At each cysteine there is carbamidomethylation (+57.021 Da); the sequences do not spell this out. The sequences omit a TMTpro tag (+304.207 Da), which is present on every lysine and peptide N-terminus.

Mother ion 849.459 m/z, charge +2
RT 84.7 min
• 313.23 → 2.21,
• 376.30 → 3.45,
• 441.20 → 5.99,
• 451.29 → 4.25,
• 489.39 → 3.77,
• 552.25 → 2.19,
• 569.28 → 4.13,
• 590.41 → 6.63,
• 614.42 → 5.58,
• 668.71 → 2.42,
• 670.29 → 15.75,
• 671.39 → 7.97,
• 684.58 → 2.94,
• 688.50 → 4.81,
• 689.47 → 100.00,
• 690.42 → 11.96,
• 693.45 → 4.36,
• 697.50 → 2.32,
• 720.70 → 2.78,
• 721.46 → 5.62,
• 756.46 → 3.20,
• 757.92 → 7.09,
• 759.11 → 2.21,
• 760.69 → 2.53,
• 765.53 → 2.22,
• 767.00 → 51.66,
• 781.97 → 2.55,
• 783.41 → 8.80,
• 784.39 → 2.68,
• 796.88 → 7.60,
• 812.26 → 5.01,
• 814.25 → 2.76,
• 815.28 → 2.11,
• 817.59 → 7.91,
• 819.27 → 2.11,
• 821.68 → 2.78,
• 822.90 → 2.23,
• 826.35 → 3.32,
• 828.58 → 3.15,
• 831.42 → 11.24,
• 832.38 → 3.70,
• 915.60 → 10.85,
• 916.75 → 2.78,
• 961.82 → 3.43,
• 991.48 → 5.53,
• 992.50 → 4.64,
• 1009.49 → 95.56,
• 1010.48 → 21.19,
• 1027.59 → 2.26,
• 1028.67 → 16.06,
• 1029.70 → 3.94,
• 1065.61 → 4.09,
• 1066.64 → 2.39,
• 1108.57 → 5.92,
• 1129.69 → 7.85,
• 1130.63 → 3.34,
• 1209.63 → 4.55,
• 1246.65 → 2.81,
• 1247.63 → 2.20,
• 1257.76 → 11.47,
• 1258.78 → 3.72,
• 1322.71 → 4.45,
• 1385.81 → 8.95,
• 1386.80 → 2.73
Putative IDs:
1. ALTVPELTQQM[Oxidation]F: secure
Mods: oxidation on M11
Chemical formula: C70[13C]7H125N15[15N]2O23S
Monoisotopic mass: 1696.9030 Da
Explained intensity: 66%
Observed mass: 1696.903 Da
Cleavage: one end was not made by the enzyme
Stretches of unproven order: P5-E6, M11-F12
Peak labels: y2 313.23 | b1 376.30 | y3 441.20 | b2 489.39 | y4-NH3 552.25 | y4 569.28 | b3 590.41 | y5 670.29 | b4 689.47 | b4 isotope 690.42 | y6 783.41 | y6 isotope 784.39 | b6 915.60 | b6 isotope 916.75 | y8-H2O 991.48 | y8 1009.49 | y8 isotope 1010.48 | b7 1028.67 | b7 isotope 1029.70 | y9 1108.57 | b8 1129.69 | b8 isotope 1130.63 | y10 1209.63 | b9 1257.76 | b9 isotope 1258.78 | y11 1322.71 | b10 1385.81 | b10 isotope 1386.80

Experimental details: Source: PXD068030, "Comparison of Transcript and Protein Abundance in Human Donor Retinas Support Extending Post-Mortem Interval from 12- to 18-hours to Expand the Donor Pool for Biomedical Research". The sample was taken from Homo sapiens. Experimental condition: material: retina (macular punch inferior to fovea); mixed in multiplex: post-mortem interval 12 h and 18 h, 7 donors; fraction: high pH fraction 24% acetonitrile. Digested with trypsin. Setup: Orbitrap Eclipse, CID. Expect fragment mass errors of up to 0.5 m/z.